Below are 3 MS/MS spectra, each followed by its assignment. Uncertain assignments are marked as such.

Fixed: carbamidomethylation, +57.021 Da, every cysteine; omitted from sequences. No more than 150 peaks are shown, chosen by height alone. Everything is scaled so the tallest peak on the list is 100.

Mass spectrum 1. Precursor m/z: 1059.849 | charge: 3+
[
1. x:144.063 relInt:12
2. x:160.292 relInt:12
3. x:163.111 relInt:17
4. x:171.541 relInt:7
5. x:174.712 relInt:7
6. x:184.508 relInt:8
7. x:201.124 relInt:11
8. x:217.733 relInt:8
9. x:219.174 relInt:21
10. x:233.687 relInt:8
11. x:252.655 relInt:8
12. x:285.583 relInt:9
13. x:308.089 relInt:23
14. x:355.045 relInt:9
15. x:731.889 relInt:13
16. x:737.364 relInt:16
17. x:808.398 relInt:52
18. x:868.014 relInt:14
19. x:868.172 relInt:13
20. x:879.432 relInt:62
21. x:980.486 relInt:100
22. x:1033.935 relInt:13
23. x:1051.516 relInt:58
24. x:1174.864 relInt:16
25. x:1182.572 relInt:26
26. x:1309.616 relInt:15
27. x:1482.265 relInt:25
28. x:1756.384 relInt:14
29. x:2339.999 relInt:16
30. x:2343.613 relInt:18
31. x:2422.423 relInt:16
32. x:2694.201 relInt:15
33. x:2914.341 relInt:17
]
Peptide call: no reliable match

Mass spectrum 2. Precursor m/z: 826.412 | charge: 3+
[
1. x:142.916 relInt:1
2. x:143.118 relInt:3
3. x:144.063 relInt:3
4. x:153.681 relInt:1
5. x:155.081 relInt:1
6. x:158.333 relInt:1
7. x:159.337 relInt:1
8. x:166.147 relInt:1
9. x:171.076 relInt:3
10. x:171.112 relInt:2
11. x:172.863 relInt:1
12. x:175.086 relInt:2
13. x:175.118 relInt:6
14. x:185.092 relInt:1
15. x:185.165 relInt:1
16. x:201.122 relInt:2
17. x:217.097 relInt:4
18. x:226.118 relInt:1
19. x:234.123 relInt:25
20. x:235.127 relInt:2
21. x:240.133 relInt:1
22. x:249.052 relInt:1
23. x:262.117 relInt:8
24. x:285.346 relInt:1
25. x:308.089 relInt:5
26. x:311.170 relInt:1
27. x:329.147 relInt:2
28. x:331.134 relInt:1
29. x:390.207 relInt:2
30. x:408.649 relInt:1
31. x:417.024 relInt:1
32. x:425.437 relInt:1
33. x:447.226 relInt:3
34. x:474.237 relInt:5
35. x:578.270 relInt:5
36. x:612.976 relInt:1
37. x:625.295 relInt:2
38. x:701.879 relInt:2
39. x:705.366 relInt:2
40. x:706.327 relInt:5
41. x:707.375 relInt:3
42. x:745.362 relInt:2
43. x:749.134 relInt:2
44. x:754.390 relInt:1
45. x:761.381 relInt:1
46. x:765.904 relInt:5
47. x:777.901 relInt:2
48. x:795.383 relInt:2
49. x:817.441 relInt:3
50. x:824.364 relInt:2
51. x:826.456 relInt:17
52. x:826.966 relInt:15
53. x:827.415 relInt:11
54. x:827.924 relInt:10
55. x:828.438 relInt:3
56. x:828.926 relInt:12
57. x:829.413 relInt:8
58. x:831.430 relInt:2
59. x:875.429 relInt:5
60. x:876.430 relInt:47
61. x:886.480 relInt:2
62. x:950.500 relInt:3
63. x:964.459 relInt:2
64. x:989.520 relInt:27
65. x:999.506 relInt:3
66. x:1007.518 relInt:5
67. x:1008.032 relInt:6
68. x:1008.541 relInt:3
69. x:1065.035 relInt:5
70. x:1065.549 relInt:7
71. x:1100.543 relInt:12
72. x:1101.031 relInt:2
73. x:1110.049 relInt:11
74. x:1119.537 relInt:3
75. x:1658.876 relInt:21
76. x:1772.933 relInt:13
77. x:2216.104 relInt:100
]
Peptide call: NFSDNQLQEGK(me)NVIGLQMGTNR
Confidence in the match: 65%
Other contenders: NFSDNQLQE(me)GKNVIGLQMGTNR [25%]
The site of the modification is ambiguous.
Organism: Homo sapiens
Identified fragments for the leading candidate: y1 175.118; y3 390.207; y4 447.226; y5 578.270; y6 706.327; y8 876.430; y9 989.520; y14++ 765.904; y15 1658.876; y16++ 886.480; y17++ 950.500; y18++ 1007.518; y19++ 1065.035; y20 2216.104; b2 262.117; b3-H2O 331.134; a2 234.123; IG-CO internal 143.118; IG internal 171.112; a2 iso1 235.127

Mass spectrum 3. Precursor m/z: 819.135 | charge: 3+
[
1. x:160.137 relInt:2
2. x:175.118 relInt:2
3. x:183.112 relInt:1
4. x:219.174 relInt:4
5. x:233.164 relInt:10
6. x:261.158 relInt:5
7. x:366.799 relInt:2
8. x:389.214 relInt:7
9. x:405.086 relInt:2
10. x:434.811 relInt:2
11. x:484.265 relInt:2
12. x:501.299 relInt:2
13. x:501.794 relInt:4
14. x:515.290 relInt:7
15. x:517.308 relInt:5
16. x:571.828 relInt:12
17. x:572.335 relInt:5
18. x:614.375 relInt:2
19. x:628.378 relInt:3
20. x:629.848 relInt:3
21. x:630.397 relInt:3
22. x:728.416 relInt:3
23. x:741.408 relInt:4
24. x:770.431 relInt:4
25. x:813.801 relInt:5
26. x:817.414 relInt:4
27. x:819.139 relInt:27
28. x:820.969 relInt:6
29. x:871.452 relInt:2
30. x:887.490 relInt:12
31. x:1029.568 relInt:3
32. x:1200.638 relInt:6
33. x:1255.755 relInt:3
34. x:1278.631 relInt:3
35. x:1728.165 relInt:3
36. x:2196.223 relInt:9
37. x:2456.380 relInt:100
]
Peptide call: FLE(me)QQNK(me)ILLAELEQLKGQGK
Confidence in the match: 35%
Other contenders: something else [65%]
Identified fragments: y4 389.214; y5 517.308; y6 630.397; y8 887.490; y11 1200.638; b2 261.158; b8 1029.568; b8++ 515.290; b9++ 571.828; b10 1255.755; b10++ 628.378; b12++ 728.416; a2 233.164; precursor+++ 819.139

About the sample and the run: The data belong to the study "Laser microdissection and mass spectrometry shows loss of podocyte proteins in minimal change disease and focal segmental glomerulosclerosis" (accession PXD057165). The material is from Homo sapiens. The proteins underwent trypsin digestion. These spectra were measured on Q Exactive.